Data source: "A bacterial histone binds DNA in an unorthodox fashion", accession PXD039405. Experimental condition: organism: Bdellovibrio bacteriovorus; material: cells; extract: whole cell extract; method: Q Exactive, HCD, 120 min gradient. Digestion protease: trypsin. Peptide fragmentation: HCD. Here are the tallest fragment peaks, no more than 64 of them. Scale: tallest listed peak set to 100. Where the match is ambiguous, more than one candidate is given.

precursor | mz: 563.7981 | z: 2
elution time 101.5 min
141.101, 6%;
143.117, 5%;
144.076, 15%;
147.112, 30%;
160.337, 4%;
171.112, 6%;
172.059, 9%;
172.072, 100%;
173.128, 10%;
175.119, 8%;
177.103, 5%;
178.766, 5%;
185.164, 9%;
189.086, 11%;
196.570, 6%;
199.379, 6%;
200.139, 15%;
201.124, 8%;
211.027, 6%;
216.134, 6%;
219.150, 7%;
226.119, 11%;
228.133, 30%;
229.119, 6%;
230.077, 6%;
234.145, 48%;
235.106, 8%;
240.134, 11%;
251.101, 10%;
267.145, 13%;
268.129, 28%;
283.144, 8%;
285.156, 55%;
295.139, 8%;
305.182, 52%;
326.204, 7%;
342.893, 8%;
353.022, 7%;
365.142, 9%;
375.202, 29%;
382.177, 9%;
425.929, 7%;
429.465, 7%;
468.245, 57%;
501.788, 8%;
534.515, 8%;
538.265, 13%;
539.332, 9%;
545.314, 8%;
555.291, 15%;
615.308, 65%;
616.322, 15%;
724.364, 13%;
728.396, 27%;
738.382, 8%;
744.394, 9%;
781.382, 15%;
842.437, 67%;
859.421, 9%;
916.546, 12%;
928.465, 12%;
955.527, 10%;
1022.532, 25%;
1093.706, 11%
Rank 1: NGLNLFYASK (99%)
Modified residues: none
Bond coverage: 8 of 9
Residues whose order the peaks leave open: N1-G2
Marked peaks: y1 = 147.11 | y2 = 234.15 | y3 = 305.18 | y4 = 468.25 | y5 = 615.31 | y6 = 728.40 | y7 = 842.44 | y8 = 955.53 | b2 = 172.07 | b3 = 285.16 | y2-H2O = 216.13 | b3-H2O = 267.15 | b3-NH3 = 268.13 | a2 = 144.08 | int(GL-CO) = 143.12 | int(GL) = 171.11 | int(LN-CO) = 200.14 | int(LN) = 228.13 | int(YA) = 235.11 | int(NLF) = 375.20 | int(FYA) = 382.18 | int(NLFY) = 538.27